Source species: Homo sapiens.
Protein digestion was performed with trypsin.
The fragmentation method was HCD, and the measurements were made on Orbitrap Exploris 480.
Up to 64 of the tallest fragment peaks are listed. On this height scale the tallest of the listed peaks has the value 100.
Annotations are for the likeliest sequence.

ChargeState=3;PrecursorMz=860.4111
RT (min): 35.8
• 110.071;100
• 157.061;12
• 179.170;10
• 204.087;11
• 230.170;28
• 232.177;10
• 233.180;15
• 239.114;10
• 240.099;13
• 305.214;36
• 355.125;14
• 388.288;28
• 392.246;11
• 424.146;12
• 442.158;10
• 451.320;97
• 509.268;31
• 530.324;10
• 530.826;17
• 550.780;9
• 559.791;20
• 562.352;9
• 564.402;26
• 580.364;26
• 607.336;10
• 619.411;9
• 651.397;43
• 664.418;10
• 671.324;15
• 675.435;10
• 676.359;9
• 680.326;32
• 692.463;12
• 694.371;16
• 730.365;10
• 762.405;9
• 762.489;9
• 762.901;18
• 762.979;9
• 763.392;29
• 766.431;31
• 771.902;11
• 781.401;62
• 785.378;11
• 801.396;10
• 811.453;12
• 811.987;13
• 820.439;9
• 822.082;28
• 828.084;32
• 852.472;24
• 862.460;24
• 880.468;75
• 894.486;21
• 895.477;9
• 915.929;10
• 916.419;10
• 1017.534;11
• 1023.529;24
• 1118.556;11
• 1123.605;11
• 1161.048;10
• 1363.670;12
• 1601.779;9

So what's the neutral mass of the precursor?
The calculation (m/z − 1.00728) × 3 returns 2578.211 Da.

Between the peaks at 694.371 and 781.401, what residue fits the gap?
Subtraction gives 87.030, which matches the residue mass of serine (S) (87.032).

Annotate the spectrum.
110.071 = Imm-H, 451.320 = y(1), 880.468 = b(6), 781.401 = b(5), 651.397 = y(3), 305.214 = tag ion, 680.326 = b(11)-H3PO4 2+, 766.431 = y(4), 509.268 = b(7) 2+, 763.392 = b(5)-H2O, 580.364 = y(2), 852.472 = a(6), 1023.529 = y(6), 862.460 = b(6)-H2O, 894.486 = y(5), 559.791 = b(8) 2+, 694.371 = b(4), 1363.670 = y(10)-H3PO4, 1017.534 = b(7), 392.246 = b(1), 915.929 = b(15)-H3PO4 2+, 801.396 = y(12)-H3PO4 2+, 607.336 = b(3), 239.114 = internal-HT, 562.352 = y(2)-H2O, 550.780 = b(8)-H2O 2+, 1601.779 = y(12)-H3PO4, 676.359 = b(4)-H2O

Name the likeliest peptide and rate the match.
1) (tmtpro)-STNSSVHTGS(ph)DVEQDAEK(tmtpro), probability 95%
2) (tmtpro)-STNSSVHT(ph)GSDVEQDAEK(tmtpro), probability 5%

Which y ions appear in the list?
y1, y2, y3, y4, y5 and y6.

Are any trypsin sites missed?
No missed cleavages.

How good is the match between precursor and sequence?
The expected m/z is 860.4088, making the error +2.7 ppm.

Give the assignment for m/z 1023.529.
At m/z 1023.529 the ion is y(6), which denotes the last 6 residues (EQDAEK), charge 1+.